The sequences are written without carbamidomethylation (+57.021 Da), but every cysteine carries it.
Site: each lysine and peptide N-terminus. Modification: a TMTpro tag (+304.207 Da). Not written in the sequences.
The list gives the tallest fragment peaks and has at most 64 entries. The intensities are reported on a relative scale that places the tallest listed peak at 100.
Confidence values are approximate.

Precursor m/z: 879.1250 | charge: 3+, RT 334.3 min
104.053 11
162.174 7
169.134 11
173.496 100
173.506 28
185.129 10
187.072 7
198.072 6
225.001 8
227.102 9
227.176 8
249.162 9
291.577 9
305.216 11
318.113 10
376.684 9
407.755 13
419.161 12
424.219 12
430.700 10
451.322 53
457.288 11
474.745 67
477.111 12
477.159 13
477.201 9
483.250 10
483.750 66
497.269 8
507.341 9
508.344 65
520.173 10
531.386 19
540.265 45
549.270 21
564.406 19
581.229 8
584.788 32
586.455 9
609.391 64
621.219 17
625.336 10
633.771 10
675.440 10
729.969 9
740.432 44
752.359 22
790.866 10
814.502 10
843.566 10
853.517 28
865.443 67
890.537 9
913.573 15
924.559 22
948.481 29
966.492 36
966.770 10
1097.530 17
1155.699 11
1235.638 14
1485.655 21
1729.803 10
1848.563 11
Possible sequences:
  ADCTITMADSDLLALMTGK, 0.99
PTMs: only the fixed ones
Formula: C99[13C]14H193N23[15N]4O37S3
Precursor mass error: -1.2 ppm
Intensity explained: 39%
Bonds covered: 11 of 18
Species: Mus musculus
Precursor neutral mass: 2634.353 Da
Order not shown by the fragments: A1-T4, A8-D11
What each peak is:
104.053	Imm-M
305.216	whole tag
318.113	internal-MAD
419.161	internal-TMAD
451.322	y1
508.344	y2
609.391	y3
740.432	y4
752.359	b4
853.517	y5
865.443	b5
924.559	y6
948.481	b6-H2O
966.492	b6
1097.530	b7
1485.655	b11

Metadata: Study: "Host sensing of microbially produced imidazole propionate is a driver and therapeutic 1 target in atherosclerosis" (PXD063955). The sample was obtained from Mus musculus. The protein sample was treated with trypsin for digestion. Recorded with HCD fragmentation (instrument: Orbitrap Fusion).